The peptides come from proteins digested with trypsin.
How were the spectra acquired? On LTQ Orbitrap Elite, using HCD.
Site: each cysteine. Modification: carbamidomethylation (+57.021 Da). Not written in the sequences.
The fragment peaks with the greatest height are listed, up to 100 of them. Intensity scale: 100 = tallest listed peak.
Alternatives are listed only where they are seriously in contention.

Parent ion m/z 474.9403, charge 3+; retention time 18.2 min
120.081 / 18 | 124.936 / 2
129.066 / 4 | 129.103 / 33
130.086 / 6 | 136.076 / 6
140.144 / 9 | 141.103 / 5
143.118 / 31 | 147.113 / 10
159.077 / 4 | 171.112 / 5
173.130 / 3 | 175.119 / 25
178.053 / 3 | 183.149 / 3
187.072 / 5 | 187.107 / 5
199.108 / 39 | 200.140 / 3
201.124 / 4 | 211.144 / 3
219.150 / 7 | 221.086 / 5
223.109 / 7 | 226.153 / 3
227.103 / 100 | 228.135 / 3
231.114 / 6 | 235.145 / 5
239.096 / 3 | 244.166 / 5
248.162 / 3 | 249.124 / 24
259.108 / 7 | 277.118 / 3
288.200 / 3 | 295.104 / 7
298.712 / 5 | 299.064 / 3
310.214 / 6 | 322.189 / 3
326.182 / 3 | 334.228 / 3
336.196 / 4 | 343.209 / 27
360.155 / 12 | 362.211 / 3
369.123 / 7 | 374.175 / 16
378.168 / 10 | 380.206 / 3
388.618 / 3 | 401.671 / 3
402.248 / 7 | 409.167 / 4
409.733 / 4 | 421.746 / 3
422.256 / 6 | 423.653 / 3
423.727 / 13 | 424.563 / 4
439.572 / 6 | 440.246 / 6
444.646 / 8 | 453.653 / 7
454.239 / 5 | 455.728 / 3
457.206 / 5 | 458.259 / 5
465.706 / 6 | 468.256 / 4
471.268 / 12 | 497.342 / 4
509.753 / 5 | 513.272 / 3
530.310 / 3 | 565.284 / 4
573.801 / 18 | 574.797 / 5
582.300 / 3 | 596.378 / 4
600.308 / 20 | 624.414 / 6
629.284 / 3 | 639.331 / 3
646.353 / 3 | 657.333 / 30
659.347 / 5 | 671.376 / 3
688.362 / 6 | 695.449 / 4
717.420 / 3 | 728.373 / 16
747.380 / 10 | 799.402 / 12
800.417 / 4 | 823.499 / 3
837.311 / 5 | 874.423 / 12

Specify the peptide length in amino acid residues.
14 amino acid residues.

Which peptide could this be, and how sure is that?
1. VSKPLVAAGEQPAR	0.99

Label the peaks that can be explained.
175.119 -> y1; 343.209 -> y3; 471.268 -> y4; 600.308 -> y5; 657.333 -> y6; 728.373 -> y7; 799.402 -> y8; 187.107 -> b2; 624.414 -> b6; 695.449 -> b7; 823.499 -> b9; 326.182 -> y3-17; 454.239 -> y4-17; 582.300 -> y5-18; 639.331 -> y6-18; 468.256 -> b10-17^2; 310.214 -> int PLV

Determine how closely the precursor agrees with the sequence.
Theory gives m/z 474.9403; the error is then 0.0 ppm.

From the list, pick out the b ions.
b2, b6, b7 and b9.